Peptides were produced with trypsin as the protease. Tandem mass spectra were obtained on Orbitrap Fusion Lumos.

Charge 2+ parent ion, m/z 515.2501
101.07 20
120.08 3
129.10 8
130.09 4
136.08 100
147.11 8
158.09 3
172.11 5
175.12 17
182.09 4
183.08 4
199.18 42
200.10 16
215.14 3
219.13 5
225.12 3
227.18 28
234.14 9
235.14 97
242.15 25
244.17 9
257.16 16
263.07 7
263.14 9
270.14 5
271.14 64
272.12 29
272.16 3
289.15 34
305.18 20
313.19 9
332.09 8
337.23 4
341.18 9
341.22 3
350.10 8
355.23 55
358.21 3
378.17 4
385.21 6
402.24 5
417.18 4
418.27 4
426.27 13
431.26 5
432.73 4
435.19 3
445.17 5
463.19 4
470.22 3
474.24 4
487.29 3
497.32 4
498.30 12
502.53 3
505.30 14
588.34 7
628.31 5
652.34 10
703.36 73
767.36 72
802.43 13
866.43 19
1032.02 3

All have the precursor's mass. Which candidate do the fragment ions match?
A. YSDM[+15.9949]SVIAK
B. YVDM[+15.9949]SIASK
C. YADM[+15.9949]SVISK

The answer is B. Matches (b and y ions) = 2 for A, 10 for B and 3 for C.

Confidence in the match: 99%
Marked peaks: y1-H2O (129.10); y1-NH3 (130.09); imm. Y (136.08); y1 (147.11); y2 (234.14); a2 (235.14); b2 (263.14); y3 (305.18); internal DM[+15.9949]S-H2O (332.09); internal DM[+15.9949]S (350.10); b3 (378.17); y4 (418.27); internal DM[+15.9949]SI (463.19); y5-H2O (487.29); y5 (505.30); y6-CH4SO (588.34); y6 (652.34); y7-CH4SO (703.36); y7 (767.36); y8-CH4SO (802.43); y8 (866.43)